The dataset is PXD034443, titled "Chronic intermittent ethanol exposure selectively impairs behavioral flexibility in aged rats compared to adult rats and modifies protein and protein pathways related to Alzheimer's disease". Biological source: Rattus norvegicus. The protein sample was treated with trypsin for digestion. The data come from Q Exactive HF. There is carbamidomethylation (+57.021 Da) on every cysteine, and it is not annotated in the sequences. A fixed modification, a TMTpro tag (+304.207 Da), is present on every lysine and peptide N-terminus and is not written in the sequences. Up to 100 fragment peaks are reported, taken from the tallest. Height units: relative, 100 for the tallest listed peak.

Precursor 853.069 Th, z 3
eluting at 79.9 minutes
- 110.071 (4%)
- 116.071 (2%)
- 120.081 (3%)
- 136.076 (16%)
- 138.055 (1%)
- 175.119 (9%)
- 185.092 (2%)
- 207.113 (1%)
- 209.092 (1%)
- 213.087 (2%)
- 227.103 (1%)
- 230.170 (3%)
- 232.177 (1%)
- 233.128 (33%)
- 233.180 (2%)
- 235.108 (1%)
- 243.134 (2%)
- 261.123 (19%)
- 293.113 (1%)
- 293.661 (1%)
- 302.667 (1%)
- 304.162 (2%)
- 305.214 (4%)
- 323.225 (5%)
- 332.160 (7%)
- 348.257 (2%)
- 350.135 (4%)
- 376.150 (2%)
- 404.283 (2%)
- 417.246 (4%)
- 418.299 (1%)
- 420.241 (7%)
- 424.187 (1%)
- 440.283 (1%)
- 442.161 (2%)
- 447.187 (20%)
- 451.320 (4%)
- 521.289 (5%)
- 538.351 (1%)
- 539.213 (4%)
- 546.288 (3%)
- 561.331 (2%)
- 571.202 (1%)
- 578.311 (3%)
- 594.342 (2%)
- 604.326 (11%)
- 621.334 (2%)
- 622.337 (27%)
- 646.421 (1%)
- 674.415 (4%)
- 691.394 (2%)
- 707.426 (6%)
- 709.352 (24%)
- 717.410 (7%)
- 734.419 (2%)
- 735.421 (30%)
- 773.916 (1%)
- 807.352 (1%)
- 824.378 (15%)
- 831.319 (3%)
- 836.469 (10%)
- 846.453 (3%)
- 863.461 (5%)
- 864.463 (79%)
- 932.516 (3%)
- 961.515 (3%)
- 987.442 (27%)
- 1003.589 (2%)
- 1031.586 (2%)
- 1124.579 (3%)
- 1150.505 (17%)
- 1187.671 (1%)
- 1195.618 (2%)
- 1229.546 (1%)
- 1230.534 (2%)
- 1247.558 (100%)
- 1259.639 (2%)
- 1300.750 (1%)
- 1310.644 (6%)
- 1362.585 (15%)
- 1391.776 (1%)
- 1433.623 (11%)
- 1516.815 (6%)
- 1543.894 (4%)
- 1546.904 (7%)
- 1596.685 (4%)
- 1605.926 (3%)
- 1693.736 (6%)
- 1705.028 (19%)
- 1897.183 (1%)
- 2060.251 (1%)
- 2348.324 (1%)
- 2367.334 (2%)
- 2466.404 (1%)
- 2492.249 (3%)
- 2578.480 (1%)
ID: DTTLEPYADPYYDYEIER (secure, 99%)
Formula: C110[13C]7H166N22[15N]2O40; Calculated monoisotopic mass: 2556.1869 Da; Explained intensity: 83%; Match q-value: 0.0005; Protein: Zinc finger CCCH domain-containing protein 18 (Zc3h18, Q6TQE1); Position in protein: 356-373; Taxon: Rattus norvegicus
Peak labels:
y9: 1247.558
b5: 864.463
internal-PY-CO: 233.128
b4: 735.421
b3: 622.337
y7: 987.442
y5: 709.352
internal-PYAD: 447.187
internal-PY: 261.123
y8: 1150.505
Imm-Y: 136.076
y6: 824.378
y10: 1362.585
b3-H2O: 604.326
y11: 1433.623
a5: 836.469
y1: 175.119
internal-PYA: 332.160
b4-H2O: 717.410
b1: 420.241
b9: 1310.644
y13: 1693.736
a4: 707.426
b2: 521.289
y3: 417.246
internal-DPYY: 539.213
intact tag: 305.214
internal-YAD: 350.135
y12: 1596.685
b5-H2O: 846.453
b7: 1124.579
b6: 961.515
y4: 546.288
internal-PYYDYE: 831.319
internal-LE: 243.134
a3: 594.342
y9-NH3: 1230.534
internal-DP: 213.087
internal-DPY: 376.150
y2: 304.162
b8: 1195.618
internal-DP-CO: 185.092
internal-YYD: 442.161
internal-YE: 293.113
y9-H2O: 1229.546
internal-EP: 227.103
internal-YA: 235.108
internal-YA-CO: 207.113
internal-PYY: 424.187
internal-EP-H2O: 209.092
y6-NH3: 807.352
internal-YDYE: 571.202